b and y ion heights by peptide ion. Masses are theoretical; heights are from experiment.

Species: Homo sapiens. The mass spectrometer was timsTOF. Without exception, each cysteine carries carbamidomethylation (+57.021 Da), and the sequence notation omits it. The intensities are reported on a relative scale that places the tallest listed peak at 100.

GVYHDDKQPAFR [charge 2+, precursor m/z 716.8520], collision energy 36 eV
490.28 96 y(4)
572.25 83 b(5)
618.34 100 y(5)
687.27 25 b(6)
746.43 78 y(6)
815.37 36 b(7)
861.46 65 y(7)
943.43 47 b(8)
976.48 72 y(8)
1113.54 60 y(9)

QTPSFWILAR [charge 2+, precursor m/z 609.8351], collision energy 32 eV
327.17 25 b(3)
359.24 29 y(3)
472.32 31 y(4)
658.40 92 y(5)
805.47 37 y(6)
892.50 17 y(7)
989.56 100 y(8)
1090.60 23 y(9)

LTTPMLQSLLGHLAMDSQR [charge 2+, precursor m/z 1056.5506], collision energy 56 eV
505.24 45 y(4)
636.28 100 y(5)
785.42 36 b(7)
820.40 52 y(7)
1014.48 28 y(9)
1240.65 53 y(11)
1327.68 46 y(12)

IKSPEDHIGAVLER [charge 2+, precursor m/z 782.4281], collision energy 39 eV
242.19 56 b(2)
329.22 62 b(3)
417.25 71 y(3)
426.27 48 b(4)
516.31 100 y(4)
644.37 46 y(6)
670.34 79 b(6)
757.46 45 y(7)
807.40 74 b(7)
894.52 31 y(8)
920.48 54 b(8)
1009.54 43 y(9)
1048.54 10 b(10)
1147.61 27 b(11)
1235.64 36 y(11)
1322.67 41 y(12)

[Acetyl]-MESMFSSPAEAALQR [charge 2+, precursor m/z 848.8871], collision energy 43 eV
390.13 60 b(3)
416.26 59 y(3)
487.30 32 y(4)
521.17 75 b(4)
558.34 49 y(5)
668.24 38 b(5)
855.47 100 y(8)
942.50 38 y(9)
1029.53 7 y(10)
1176.60 48 y(11)

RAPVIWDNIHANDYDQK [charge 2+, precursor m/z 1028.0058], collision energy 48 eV
275.17 85 y(2)
553.26 65 y(4)
668.29 41 y(5)
723.43 100 b(6)
838.46 42 b(7)
853.37 45 y(7)
952.50 63 b(8)
990.43 39 y(8)
1387.72 52 b(12)
1518.66 17 y(12)

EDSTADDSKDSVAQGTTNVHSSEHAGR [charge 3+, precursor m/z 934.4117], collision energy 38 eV
504.19 52 b(5)
648.31 45 y(12)++
743.34 25 y(7)
776.37 39 y(15)++
804.34 100 b(16)++
880.40 48 y(8)
949.37 91 b(9)
1149.52 67 y(22)++

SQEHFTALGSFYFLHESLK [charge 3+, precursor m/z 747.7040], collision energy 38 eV
482.20 66 b(4)
592.31 56 y(9)++
603.28 8 b(11)++
613.33 39 y(5)
629.27 56 b(5)
684.81 25 b(12)++
726.41 56 y(6)
801.35 100 b(7)
873.48 17 y(7)
883.42 73 b(15)++
947.94 55 b(16)++
971.46 34 b(9)
1036.55 47 y(8)
1058.49 44 b(10)
1183.61 45 y(9)

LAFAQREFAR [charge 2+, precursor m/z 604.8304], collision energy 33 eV
332.20 20 b(3)
393.22 48 y(3)
522.27 31 y(4)
678.37 57 y(5)
877.46 100 y(7)
1024.53 19 y(8)
1034.54 29 b(9)
1095.57 15 y(9)

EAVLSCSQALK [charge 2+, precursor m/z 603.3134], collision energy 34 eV
201.09 67 b(2)
300.16 59 b(3)
331.23 43 y(3)
459.29 48 y(4)
546.32 54 y(5)
706.36 64 y(6)
793.39 100 y(7)
906.47 71 y(8)
1005.54 39 y(9)
1076.58 20 y(10)

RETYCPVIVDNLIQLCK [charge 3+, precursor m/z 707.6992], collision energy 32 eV
355.65 100 b(5)++
404.18 59 b(6)++
453.71 38 b(7)++
548.29 35 y(4)
608.34 84 y(10)++
661.37 16 y(5)
710.29 77 b(5)
730.86 53 b(12)++
774.45 42 y(6)
787.41 36 b(13)++
906.41 45 b(7)
918.47 17 y(15)++
1003.52 44 y(8)
1215.68 39 y(10)
1314.74 17 y(11)